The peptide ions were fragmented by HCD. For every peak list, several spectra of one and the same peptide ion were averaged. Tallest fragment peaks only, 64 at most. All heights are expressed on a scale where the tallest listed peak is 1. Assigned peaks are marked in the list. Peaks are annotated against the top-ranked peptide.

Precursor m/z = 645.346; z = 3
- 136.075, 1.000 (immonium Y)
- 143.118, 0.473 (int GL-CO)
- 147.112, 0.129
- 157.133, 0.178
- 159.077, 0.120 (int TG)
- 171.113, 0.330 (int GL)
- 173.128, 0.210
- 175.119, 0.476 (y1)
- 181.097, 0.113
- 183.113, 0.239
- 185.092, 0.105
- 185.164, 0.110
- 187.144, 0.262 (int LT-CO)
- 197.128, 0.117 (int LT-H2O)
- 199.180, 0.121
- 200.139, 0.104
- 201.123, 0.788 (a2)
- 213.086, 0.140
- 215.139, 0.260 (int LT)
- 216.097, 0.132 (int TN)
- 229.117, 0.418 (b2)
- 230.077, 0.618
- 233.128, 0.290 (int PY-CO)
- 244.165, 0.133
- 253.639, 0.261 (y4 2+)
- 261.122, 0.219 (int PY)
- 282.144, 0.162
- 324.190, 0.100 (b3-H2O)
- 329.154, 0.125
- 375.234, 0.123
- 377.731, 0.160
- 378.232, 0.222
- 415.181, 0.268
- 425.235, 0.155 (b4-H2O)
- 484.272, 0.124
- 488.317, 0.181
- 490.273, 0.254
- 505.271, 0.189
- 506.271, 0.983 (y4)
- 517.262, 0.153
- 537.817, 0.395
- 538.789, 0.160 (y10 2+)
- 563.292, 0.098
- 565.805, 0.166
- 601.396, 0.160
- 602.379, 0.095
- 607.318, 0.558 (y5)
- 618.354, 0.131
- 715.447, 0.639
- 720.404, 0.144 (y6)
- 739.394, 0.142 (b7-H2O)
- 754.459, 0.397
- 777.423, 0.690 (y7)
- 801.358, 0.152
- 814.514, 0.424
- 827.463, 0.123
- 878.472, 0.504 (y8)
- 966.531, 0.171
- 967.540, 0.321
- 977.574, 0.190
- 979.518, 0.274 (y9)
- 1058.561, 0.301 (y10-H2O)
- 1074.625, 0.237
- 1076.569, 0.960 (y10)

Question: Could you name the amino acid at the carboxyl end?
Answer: Arginine, symbol R.

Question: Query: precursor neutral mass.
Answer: 1933.016 Da, calculated as (m/z − 1.00728) × 3.

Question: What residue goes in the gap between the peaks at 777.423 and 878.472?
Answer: The gap comes to 101.049. The residue that fits is threonine (T), residue mass 101.048.

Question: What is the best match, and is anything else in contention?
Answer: EVLTTNVTPTTGLTPYAR 99%

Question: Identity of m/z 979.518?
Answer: m/z 979.518: y9, the last 9 residues (TTGLTPYAR), charge 1+.